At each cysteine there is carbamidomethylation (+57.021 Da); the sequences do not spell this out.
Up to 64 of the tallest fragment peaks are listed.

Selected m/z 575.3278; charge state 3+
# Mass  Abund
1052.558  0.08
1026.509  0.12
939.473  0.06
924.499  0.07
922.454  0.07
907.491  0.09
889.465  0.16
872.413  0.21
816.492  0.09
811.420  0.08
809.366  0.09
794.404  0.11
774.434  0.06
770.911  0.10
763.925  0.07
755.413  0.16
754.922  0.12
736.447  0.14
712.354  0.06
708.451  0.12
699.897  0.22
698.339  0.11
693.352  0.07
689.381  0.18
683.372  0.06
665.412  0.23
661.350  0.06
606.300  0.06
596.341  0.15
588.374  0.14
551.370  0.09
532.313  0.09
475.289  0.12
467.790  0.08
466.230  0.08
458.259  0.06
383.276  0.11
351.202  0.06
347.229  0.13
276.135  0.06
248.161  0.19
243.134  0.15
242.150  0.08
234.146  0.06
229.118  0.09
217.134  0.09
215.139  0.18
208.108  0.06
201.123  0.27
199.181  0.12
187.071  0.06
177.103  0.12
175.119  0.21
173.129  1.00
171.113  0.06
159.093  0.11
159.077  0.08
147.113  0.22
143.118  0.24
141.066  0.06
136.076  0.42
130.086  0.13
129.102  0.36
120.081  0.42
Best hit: RLLPANAVDLENALSK [99%]
Molecular formula: C75H130N22O24
Error: -0.7 ppm
Explained intensity: 27%
Cleavages seen: 11 of 15
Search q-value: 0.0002
Neutral mass: 1722.962 Da
Fragment annotation: y1 at 147.113; y2 at 234.146; y3 at 347.229; y5 at 532.313; y6 at 661.350; y7 at 774.434; y8 at 889.465; b3 at 383.276; b5 at 551.370; b6 at 665.412; b7 at 736.447; b13^2 at 689.381; y1-18 at 129.102; y1-17 at 130.086; y4-17^2 at 201.123; a7 at 708.451

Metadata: Experimental condition: organism: Metallosphaera javensis; material: whole cells; treatment: none (host monoculture). Digestion was done with trypsin. Acquisition details: instrument Orbitrap Exploris 480, fragmentation HCD.